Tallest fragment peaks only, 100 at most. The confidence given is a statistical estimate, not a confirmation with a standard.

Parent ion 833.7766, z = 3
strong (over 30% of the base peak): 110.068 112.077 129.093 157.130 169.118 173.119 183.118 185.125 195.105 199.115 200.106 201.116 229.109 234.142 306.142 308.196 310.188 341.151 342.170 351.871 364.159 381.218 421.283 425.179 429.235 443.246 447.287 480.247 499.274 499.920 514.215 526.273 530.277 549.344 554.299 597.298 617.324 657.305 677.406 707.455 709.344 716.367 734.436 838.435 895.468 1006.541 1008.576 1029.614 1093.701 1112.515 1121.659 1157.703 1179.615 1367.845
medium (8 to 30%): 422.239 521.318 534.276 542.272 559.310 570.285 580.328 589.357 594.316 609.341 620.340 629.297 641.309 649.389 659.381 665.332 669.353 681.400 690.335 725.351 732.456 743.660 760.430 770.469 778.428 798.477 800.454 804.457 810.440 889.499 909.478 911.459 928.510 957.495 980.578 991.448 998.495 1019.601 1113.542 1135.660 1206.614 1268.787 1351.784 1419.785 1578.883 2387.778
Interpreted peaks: 234.142 [y2], 381.218 [y3], 597.298 [y5], 725.351 [y6], 838.435 [y7], 1179.615 [y10], 200.106 [b2]
What it could be:
1. AQETLPPLLQQTPMIIQSEFSK (prob. 0.90)
Mods: none
Theoretical neutral mass: 2498.3091 Da
Error: -0.4 ppm
Intensity explained: 9%
Bond coverage: 7 of 21
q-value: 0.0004
Protein match: Uncharacterized ACR (Cgl0916, Q8NRX5)

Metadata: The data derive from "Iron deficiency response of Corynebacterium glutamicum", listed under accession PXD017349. Sampled organism(s): Corynebacterium glutamicum ATCC 13032. Recorded for this sample: strain: ATCC 13032; genotype: wild type; material: cells; medium: glucose minimal medium; time: late exponential phase; treatment: regular iron; dose: 36 µM iron. For digestion, trypsin was used. Data acquired on TripleTOF 6600.